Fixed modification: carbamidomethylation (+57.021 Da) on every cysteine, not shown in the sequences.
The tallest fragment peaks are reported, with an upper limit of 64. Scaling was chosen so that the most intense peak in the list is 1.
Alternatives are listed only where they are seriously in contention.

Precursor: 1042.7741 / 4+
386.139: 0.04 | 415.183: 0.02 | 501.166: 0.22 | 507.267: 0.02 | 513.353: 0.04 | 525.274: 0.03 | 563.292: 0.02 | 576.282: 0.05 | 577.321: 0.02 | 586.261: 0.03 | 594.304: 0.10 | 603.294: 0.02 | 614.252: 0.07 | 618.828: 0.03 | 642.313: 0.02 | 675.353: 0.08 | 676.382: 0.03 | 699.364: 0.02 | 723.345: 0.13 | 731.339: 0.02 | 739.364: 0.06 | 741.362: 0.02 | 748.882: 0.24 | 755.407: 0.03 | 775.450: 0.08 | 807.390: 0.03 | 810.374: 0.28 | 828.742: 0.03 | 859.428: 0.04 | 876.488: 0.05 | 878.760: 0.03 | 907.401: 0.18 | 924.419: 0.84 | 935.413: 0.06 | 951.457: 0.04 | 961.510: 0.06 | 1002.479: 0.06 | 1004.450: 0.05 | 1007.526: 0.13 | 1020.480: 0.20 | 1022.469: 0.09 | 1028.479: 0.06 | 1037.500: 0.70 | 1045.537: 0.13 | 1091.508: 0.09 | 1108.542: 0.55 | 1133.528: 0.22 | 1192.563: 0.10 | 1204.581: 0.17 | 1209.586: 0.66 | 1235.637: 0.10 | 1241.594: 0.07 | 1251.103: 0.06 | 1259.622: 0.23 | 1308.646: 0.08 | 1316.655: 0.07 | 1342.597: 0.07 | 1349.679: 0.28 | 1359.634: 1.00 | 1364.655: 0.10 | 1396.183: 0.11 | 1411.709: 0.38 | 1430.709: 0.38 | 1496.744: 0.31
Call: AALPSHVVTMLDNFPTNLHPM(+15.99)SQLSAAVTALNSESNFAR (prob. 0.99)
Error: +3.7 ppm
Intensity explained: 63%
Cleavages seen: 19 of 38
Neutral mass: 4167.067 Da
Residues whose order the peaks leave open: A1-H6, L11-D12, P15-L18, H19-Q23, L24-A27, N36-R39
Labelled peaks:
y(4): 507.267
internal PTNLH: 563.292
y(5)-18: 576.282
b(6): 577.321
y(5): 594.304
b(13)^2: 675.353
b(7): 676.382
y(6): 723.345
b(14)^2: 748.882
b(8): 775.450
y(7): 810.374
b(9): 876.488
y(8)-17: 907.401
y(8): 924.419
b(18)^2: 961.510
b(10): 1007.526
y(9)-17: 1020.480
y(9): 1037.500
y(10)-17: 1091.508
y(10): 1108.542
y(11)-17: 1192.563
y(11): 1209.586
b(12): 1235.637
b(23)-17^2: 1251.103
b(23)^2: 1259.622
y(12): 1308.646
b(13): 1349.679
b(27)^2: 1430.709
b(14): 1496.744

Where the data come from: The study covers Homo sapiens and Toxoplasma gondii RH. The sample: strain: RH AP2XII-1 mAID / AP2XI-2 mAID; material: infected human foreskin fibroblast cells; genotype: AP2XII-1 and AP2XI-2 conditional double knockdown (auxin-inducible degron); treatment: indole-3-acetic acid (AP2 depletion); time: 48 h; medium: DMEM with 10% fetal bovine serum. Digested with trypsin. Measurements were performed with Q Exactive HF as the instrument.